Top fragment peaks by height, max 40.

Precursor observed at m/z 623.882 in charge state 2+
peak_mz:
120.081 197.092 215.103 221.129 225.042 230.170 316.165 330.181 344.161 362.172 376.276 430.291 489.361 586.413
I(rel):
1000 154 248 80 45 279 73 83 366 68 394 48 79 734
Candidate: (+42.01)-ATFISVPLK(+229.16) - 99%
Mods: acetylation on the N-terminus and a TMT 6/10/11-plex tag on K9 | Explained intensity: 91% | Bond coverage: 5 of 8 | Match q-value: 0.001 | From protein: Programmed cell death 6-interacting protein (pdcd6ip, A0A8M2B6D5) | Residues: 2-10 | Protein's organism: Danio rerio | Order taken from the database: A1-T2, I4-V6
Fragment annotation: 376.276 is y1 | 489.361 is y2 | 586.413 is y3 | 215.103 is b2 | 362.172 is b3 | 197.092 is b2-H2O | 344.161 is b3-H2O | 120.081 is imm(F) | 230.170 is cleaved tag

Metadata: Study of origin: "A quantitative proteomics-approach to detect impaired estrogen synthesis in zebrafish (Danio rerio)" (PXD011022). The sample under study is from Danio rerio. Tissue homogenized in urea/thiourea/CHAPS/TEAB; TCEP reduction, iodoacetamide alkylation, overnight trypsin digestion; TMT-6plex labelling and pooling; nanoLC gradient 5–95% acetonitrile, data-dependent acquisition on Q Exactive. Experimental condition: material: testis; time: 21 days exposure. The protease here was trypsin. Run on Q Exactive.